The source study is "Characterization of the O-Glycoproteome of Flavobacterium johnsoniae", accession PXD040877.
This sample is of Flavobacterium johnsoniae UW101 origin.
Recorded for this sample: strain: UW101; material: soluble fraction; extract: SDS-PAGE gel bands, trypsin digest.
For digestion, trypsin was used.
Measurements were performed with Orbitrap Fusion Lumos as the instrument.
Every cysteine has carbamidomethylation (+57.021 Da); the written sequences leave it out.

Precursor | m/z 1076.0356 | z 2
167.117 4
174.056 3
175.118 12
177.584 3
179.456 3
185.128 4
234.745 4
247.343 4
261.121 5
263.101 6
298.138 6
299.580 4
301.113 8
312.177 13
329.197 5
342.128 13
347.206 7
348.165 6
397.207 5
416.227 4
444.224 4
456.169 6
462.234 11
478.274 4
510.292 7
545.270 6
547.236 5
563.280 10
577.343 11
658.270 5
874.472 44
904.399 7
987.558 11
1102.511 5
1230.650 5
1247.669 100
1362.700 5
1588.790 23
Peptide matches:
#1 KAFDTPEDPYLPAEVLW[+3.9949]R 90%
Modified residues: oxidation to kynurenine on W17
Chemical formula: C100H147N23O30
Calculated mass: 2150.0684 Da
Precursor error: -5.5 ppm
Bond coverage: 10 of 17
Protein: asparagine synthase (glutamine-hydrolyzing) (Fjoh_2252, A5FHP0)
Organism: Flavobacterium johnsoniae
Measured neutral mass: 2150.057 Da
Fragment annotation: y1 (175.118); int. PY (261.121); int. FD (263.101); int. PAE (298.138); b3-H2O (329.197); int. PED (342.128); b3 (347.206); y2-NH3 (348.165); int. PAEV (397.207); b4-H2O (444.224); b4 (462.234); y3 (478.274); int. PAEVL (510.292); b5-H2O (545.270); b5 (563.280); y4 (577.343); y7 (874.472); b8 (904.399); y8 (987.558); y10-NH3 (1230.650); y10 (1247.669); y11 (1362.700); y13 (1588.790)